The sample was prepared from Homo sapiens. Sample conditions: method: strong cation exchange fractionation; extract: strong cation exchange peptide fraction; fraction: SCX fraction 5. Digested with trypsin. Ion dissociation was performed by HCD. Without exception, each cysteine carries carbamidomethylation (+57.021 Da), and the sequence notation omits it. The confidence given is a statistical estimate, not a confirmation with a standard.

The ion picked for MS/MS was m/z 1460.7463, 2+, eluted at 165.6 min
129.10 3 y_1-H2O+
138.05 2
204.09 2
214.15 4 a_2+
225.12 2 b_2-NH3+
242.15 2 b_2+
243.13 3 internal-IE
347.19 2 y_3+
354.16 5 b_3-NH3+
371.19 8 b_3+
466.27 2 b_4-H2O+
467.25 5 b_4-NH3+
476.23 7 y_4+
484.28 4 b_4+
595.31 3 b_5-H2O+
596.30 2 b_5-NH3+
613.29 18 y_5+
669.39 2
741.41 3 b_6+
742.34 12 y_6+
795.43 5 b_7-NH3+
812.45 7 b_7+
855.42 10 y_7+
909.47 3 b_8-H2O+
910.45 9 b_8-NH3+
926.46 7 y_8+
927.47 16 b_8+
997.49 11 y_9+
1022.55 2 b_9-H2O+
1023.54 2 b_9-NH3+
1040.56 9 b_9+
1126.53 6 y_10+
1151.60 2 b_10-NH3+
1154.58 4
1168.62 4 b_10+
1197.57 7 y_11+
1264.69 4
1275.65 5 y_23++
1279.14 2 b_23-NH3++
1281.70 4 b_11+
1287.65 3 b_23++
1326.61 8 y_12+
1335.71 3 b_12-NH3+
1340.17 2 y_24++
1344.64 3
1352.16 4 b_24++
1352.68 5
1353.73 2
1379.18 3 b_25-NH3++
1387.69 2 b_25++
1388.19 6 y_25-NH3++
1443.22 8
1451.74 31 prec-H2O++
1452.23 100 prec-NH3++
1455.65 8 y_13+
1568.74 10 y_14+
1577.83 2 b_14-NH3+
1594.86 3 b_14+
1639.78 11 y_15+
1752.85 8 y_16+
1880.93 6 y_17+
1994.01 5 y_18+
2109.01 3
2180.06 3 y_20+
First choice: QIELEKADIQLALEEAEAALEHEEAK
Confidence: 99%
Elemental formula: C126H206N32O47
Monoisotopic mass: 2919.4713 Da
Precursor error: +2.3 ppm
Intensity explained: 92%
Protein match: Myosin-3 (MYH3, P11055)
Position in protein: 1533-1558
Protein's organism: Homo sapiens
Measured neutral mass: 2919.478 Da